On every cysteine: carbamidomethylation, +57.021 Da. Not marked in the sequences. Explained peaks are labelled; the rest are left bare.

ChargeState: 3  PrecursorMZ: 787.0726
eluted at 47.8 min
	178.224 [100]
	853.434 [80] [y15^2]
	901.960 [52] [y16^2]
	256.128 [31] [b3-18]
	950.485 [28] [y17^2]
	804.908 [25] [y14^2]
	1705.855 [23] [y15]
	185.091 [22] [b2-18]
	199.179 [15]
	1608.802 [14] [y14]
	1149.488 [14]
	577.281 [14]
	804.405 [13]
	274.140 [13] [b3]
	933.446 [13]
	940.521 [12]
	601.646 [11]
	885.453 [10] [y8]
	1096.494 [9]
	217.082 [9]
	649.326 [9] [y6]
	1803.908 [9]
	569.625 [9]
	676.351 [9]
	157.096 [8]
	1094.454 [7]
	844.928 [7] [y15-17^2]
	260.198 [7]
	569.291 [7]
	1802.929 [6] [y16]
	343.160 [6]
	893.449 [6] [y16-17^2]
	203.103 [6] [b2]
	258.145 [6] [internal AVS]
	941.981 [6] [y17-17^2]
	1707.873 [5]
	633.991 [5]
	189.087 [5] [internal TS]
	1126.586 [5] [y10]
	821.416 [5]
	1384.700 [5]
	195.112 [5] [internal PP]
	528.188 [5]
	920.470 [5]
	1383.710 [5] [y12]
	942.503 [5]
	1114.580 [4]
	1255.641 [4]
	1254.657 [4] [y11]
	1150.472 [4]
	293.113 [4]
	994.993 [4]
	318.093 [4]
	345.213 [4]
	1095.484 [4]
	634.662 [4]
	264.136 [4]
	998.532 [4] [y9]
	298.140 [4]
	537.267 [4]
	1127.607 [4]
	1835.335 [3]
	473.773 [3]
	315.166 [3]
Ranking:
1. TTAVSPPPPQEQQLVHASQTSR, probability 0.99
Formula: C100H163N31O35
Monoisotopic mass: 2358.1928 Da
Mass error: +1.3 ppm
Bond coverage: 12 of 21
Order not shown by the fragments: V4-S5, P9-Q10, V15-H16, A17-R22

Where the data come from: The sample material stems from Arabidopsis thaliana. Conditions of this sample: strain: Col-0; method: IP-MS, 140 min gradient, Orbitrap. enzyme=trypsin. Tandem mass spectra were obtained by HCD.